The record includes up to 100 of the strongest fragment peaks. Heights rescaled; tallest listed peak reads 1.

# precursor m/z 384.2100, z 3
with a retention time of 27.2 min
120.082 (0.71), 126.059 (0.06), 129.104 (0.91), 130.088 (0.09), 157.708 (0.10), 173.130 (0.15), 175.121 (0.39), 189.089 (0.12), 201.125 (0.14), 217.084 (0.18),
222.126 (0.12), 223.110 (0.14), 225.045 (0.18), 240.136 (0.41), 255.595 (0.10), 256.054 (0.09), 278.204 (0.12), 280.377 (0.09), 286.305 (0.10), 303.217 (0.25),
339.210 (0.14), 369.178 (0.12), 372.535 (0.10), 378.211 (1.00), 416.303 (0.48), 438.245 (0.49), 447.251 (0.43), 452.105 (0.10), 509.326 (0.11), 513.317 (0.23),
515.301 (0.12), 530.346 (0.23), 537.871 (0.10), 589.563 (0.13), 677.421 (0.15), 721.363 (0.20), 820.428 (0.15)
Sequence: EKESFNLKR
Match confidence: 90%
Modified residues: none | Elemental formula: C50H83N15O16 | Calculated monoisotopic mass: 1149.6142 Da | Error: -5.2 ppm | Explained intensity: 61% | Bond coverage: 6 of 8 | Species: Homo sapiens
Interpreted peaks:
175.12 → y1
303.22 → y2
416.30 → y3
530.35 → y4
677.42 → y5
339.21 → y5^2
447.25 → y7^2
513.32 → y4-17
438.25 → y7-18^2
240.14 → b2-18
369.18 → b3-18
378.21 → parent-18^3
189.09 → int. ES-28
217.08 → int. ES
120.08 → imm. F

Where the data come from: Species: Homo sapiens. The proteins were cleaved with trypsin. Frag. method: HCD.